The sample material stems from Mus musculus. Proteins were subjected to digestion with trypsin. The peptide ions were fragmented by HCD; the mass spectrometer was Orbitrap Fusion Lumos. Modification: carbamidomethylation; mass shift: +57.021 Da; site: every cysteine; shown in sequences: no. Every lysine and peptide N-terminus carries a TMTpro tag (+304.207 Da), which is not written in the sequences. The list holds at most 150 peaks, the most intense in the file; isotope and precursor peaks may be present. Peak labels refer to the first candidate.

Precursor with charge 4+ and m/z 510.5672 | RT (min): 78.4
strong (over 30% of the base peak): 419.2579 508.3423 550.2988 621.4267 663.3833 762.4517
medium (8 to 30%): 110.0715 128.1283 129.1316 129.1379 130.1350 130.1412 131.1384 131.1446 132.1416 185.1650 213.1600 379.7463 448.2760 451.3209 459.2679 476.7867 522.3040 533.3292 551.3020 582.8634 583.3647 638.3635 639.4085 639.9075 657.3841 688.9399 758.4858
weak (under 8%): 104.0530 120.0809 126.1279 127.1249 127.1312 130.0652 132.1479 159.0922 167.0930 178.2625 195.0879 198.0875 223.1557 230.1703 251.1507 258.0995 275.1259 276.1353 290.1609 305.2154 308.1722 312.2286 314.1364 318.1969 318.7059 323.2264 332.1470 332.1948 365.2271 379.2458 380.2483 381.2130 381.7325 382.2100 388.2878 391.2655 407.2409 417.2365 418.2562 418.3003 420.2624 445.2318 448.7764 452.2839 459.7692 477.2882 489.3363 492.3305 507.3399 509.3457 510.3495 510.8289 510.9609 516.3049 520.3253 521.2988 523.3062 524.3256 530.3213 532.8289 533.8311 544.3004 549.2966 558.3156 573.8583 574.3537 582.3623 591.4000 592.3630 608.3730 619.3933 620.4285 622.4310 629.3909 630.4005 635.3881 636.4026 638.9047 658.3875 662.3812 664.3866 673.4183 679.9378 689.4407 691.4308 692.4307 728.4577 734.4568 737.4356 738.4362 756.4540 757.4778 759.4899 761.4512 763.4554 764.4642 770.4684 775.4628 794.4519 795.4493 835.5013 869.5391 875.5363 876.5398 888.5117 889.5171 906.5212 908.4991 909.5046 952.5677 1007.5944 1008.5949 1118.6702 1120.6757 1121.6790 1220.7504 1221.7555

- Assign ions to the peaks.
  550.30 = b2 | 508.34 = y2 | 663.38 = b3 | 419.26 = b1 | 762.45 = b4 | 621.43 = y3 | 582.86 = y8++ | 758.49 = y4 | 639.41 = y9++ | 533.33 = y7++ | 379.75 = y4++ | 131.14 = reporter | 130.14 = reporter | 130.14 = reporter | 688.94 = y10++ | 129.13 = reporter | 129.14 = reporter | 522.30 = a2 | 185.17 = int IV-CO | 551.30 = b2 13C | 476.79 = y6++ | 110.07 = imm. H | 213.16 = int IV | 448.28 = y5++ | 451.32 = y1 | 639.91 = y9++ 13C | 583.36 = y8++ 13C | 131.14 = reporter | 132.14 = reporter | 128.13 = reporter | 104.05 = imm. M | 635.39 = a3 | 127.13 = reporter | 509.35 = y2 13C | 664.39 = b3 13C | 875.54 = b5 | 533.83 = y7++ 13C | 689.44 = y10++ 13C | 763.46 = b4 13C | 445.23 = int LGHH | 127.12 = reporter | 132.15 = reporter | 126.13 = reporter | 622.43 = y3 13C | 308.17 = int LGH | 574.35 = y8-NH3++ | 759.49 = y4 13C | 251.15 = int HL | 407.24 = int VLGH | 332.15 = int GHH | 305.22 = tag ion | 952.57 = y6 | 275.13 = int HH | 223.16 = int HL-CO | 420.26 = b1 13C | 167.09 = int GH-CO | 380.25 = y4++ 13C | 195.09 = int GH | 477.29 = y6++ 13C | 312.23 = int VIV | 734.46 = a4 | 448.78 = y5++ 13C | 764.46 = b4 13C2 | 530.32 = b12+++ | 876.54 = b5 13C | 523.31 = a2 13C | 318.20 = y6+++ | 391.27 = a1

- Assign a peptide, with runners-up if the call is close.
  1. NMIVIVLGHHLGK, probability 0.99

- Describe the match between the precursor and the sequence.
  Theoretical m/z = 510.5665, thus error = +1.3 ppm.

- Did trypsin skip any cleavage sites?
  There are none.

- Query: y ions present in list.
  y1, y2, y3, y4, y5, y6, y7, y8, y9 and y10.

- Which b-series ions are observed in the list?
  b1, b2, b3, b4, b5 and b12.